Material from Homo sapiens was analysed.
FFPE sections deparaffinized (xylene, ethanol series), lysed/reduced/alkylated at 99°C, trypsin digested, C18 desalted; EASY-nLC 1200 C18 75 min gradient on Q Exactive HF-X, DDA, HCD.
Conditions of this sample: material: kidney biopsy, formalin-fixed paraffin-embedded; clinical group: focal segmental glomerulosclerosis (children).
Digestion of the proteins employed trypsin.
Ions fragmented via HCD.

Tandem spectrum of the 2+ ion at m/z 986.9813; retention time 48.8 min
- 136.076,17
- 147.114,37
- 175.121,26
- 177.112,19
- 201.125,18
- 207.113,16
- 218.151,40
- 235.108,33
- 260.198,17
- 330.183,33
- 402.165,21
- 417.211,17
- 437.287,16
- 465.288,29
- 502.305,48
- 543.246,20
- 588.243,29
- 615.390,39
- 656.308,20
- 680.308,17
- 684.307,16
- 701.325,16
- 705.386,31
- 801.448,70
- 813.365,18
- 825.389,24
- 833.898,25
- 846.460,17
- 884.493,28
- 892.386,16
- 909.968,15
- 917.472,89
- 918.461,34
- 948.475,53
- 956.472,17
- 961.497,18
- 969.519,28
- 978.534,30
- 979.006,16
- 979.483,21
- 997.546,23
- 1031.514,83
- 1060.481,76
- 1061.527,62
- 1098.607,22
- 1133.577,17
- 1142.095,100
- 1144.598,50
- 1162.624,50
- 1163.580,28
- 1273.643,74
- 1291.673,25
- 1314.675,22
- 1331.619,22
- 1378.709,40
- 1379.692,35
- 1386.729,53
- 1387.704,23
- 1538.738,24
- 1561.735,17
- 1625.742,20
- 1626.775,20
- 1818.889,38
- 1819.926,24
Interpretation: FSLSC[Carbamidomethyl]SETLM[Oxidation]GELGNIAK
Confidence: firm
Calculated monoisotopic mass: 1971.9282 Da
Bonds covered: 12 of 17
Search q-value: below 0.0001
Stretches of unproven order: F1-S2, T8-L9, G11-E12, G14-I16
Marked peaks:
- 136.076,17 [n/a]
- 147.114,37 [y1]
- 175.121,26 [n/a]
- 177.112,19 [n/a]
- 201.125,18 [y2-NH3]
- 207.113,16 [a2]
- 218.151,40 [y2]
- 235.108,33 [b2]
- 260.198,17 [n/a]
- 330.183,33 [b3-H2O]
- 402.165,21 [n/a]
- 417.211,17 [b4-H2O]
- 437.287,16 [n/a]
- 465.288,29 [n/a]
- 502.305,48 [y5]
- 543.246,20 [n/a]
- 588.243,29 [n/a]
- 615.390,39 [y6]
- 656.308,20 [n/a]
- 680.308,17 [n/a]
- 684.307,16 [n/a]
- 701.325,16 [n/a]
- 705.386,31 [n/a]
- 801.448,70 [y8]
- 813.365,18 [y15++]
- 825.389,24 [n/a]
- 833.898,25 [n/a]
- 846.460,17 [n/a]
- 884.493,28 [y9-CH4SO]
- 892.386,16 [n/a]
- 909.968,15 [n/a]
- 917.472,89 [n/a]
- 918.461,34 [n/a]
- 948.475,53 [y9]
- 956.472,17 [n/a]
- 961.497,18 [n/a]
- 969.519,28 [n/a]
- 978.534,30 [n/a]
- 979.006,16 [n/a]
- 979.483,21 [n/a]
- 997.546,23 [n/a]
- 1031.514,83 [n/a]
- 1060.481,76 [n/a]
- 1061.527,62 [n/a]
- 1098.607,22 [n/a]
- 1133.577,17 [n/a]
- 1142.095,100 [n/a]
- 1144.598,50 [y11-H2O]
- 1162.624,50 [y11]
- 1163.580,28 [n/a]
- 1273.643,74 [y12-H2O]
- 1291.673,25 [y12]
- 1314.675,22 [n/a]
- 1331.619,22 [n/a]
- 1378.709,40 [y13]
- 1379.692,35 [n/a]
- 1386.729,53 [n/a]
- 1387.704,23 [n/a]
- 1538.738,24 [y14]
- 1561.735,17 [n/a]
- 1625.742,20 [y15]
- 1626.775,20 [n/a]
- 1818.889,38 [n/a]
- 1819.926,24 [n/a]